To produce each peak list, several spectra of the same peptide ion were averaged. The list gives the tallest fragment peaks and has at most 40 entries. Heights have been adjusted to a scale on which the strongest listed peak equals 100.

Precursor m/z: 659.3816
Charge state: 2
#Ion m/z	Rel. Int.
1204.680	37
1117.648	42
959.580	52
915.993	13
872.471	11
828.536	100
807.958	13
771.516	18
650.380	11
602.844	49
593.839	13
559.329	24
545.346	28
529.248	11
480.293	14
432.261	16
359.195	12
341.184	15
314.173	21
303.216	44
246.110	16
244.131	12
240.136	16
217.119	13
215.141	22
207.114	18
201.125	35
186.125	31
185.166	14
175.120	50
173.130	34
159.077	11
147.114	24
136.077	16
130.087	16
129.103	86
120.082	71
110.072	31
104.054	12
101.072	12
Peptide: ISGTMGILLEKR, probability 0.99
Chemical formula: C57H104N16O17S | Calculated monoisotopic mass: 1316.7486 Da | Matched intensity: 61% | Species: Escherichia coli
Interpreted peaks:
828.536 → y7
959.580 → y8
175.120 → y1
602.844 → y11^2
303.216 → y2
1117.648 → y10
1204.680 → y11
201.125 → b2
173.130 → a2
545.346 → y4
559.329 → y10^2
771.516 → y6
432.261 → y3
246.110 → internal SGT
240.136 → b3-H2O
341.184 → b4-H2O
480.293 → y8^2
593.839 → y11-H2O^2
359.195 → b4
104.054 → imm(M)
159.077 → internal GT
650.380 → prec-H2O^2
529.248 → b6-H2O

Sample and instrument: The sample is from Escherichia coli. Fragmentation used: HCD.